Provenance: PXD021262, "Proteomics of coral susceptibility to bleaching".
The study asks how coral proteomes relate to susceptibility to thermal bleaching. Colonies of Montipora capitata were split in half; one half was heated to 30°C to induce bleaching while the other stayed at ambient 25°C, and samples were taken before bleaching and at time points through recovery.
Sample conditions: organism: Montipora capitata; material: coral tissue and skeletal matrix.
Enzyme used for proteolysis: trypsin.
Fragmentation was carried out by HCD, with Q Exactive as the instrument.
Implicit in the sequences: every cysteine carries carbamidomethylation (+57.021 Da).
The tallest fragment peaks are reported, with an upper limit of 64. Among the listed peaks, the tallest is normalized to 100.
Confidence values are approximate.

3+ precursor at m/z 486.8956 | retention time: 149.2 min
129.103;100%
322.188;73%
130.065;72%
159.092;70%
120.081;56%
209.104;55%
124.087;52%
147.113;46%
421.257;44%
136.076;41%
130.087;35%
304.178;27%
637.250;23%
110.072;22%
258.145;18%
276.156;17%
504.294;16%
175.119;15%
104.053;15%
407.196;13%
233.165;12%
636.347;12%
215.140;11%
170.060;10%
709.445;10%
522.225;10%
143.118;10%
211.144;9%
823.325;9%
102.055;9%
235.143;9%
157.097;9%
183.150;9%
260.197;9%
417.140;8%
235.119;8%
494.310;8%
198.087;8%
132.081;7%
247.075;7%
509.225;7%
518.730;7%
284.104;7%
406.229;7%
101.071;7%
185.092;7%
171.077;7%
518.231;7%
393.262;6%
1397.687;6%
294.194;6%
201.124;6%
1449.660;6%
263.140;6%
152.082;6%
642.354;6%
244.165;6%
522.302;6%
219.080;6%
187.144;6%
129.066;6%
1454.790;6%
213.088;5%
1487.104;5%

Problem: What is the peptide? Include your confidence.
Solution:
  HGIITNWDDMEK (firm)

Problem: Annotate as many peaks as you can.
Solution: y1 (147.113); y2 (276.156); y3 (407.196); y4 (522.225); y5 (637.250); y6 (823.325); b4 (421.257); b5 (522.302); b6 (636.347); y1-H2O (129.103); y1-NH3 (130.087); y2-H2O (258.145); b5-H2O (504.294); b9-NH3++ (518.231); a4 (393.262); a5 (494.310); int WDD (417.140); E immonium (102.055); M immonium (104.053); H immonium (110.072); W immonium (159.092); b9-NH3++ isotope (518.730)